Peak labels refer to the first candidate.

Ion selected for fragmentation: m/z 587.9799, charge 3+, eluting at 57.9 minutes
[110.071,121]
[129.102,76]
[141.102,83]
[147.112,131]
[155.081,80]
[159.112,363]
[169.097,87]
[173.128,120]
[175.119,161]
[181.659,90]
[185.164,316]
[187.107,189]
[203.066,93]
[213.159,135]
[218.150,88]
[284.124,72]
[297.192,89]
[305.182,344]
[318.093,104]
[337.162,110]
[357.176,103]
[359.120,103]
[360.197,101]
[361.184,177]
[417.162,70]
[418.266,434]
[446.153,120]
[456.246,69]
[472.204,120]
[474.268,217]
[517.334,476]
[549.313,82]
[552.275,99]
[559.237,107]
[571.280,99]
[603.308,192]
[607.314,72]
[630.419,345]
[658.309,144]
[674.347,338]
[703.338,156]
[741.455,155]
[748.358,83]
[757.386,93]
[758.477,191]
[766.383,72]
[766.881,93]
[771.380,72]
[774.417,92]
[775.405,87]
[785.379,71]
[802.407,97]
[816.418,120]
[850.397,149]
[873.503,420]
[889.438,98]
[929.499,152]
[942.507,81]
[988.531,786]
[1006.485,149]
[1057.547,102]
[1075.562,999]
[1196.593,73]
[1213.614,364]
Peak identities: 175.119 y(1) | 361.184 y(3) | 474.268 y(4) | 603.308 y(5) | 674.347 y(6) | 802.407 y(7) | 889.438 y(8) | 1213.614 y(12) | 607.314 y(12)^2 | 213.159 b(2) | 549.313 b(5) | 873.503 b(9) | 785.379 y(7)-NH3 | 1196.593 y(12)-NH3 | 766.383 y(15)-H2O^2 | 766.881 y(15)-NH3^2 | 942.507 b(10)-H2O | 185.164 a(2) | 337.162 internal-QAH | 110.071 Imm-H
Call: VLQAHPGGLSQAEIGER (99%)
Calculated mass: 1760.9169 Da; Precursor mass error: +0.5 ppm; Backbone bonds with an ion: 9 of 16; Source protein: HTH-type transcriptional regulator Rv1719 (Rv1719, P71977); Location: 25-41; Observed mass: 1760.918 Da; Order taken from the database: V1-L2, Q3-H5, P6-L9, G15-E16
Probably mixed in: VSDDQIVLSAK (2+, m/z 587.82): 147.112 y(1) | 187.107 b(2) | 218.150 y(2) | 305.182 y(3) | 417.162 b(4) | 418.266 y(4) | 517.334 y(5) | 630.419 y(6) | 658.309 b(6) | 758.477 y(7) | 988.531 y(9) | 1075.562 y(10)

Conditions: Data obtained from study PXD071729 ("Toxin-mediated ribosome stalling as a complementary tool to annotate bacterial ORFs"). The material is from Mycobacterium tuberculosis H37Rv. Digestion of the proteins employed trypsin. The data come from Orbitrap Eclipse.